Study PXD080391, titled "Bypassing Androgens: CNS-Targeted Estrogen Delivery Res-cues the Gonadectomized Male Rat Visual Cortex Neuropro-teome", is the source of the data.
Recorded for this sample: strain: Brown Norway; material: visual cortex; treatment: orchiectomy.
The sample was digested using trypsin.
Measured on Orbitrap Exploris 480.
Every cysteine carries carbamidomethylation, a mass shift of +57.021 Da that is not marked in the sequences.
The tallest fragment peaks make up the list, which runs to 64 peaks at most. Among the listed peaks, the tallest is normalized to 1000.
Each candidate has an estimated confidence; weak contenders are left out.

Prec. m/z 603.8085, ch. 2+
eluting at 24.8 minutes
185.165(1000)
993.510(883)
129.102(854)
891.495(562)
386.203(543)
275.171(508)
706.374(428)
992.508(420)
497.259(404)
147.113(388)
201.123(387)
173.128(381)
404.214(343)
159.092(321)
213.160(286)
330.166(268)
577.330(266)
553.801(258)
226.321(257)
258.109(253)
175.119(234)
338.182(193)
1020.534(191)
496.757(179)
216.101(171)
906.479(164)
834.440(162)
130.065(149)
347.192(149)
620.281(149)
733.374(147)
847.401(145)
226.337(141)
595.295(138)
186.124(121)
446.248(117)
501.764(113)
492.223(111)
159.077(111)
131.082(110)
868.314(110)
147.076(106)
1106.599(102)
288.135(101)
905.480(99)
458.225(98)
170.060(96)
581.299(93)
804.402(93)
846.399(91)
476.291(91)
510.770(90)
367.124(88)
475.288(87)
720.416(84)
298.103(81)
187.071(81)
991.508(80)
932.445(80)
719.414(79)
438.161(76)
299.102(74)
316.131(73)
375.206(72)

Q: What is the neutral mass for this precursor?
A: The value is 1205.602 Da, the product of (m/z − 1.00728) and 2.

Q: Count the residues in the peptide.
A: Number of residues: 10.

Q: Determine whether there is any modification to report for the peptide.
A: No.

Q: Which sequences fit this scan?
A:
1. WEGKESTITR - 0.99

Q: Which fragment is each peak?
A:
  175.119 y1+
  577.330 y5+
  706.374 y6+
  891.495 y8+
  446.248 y8++
  1020.534 y9+
  510.770 y9++
  316.131 b2+
  501.764 y9-H2O++
  288.135 a2+
  595.295 precursor-NH3++
  159.092 imm(W)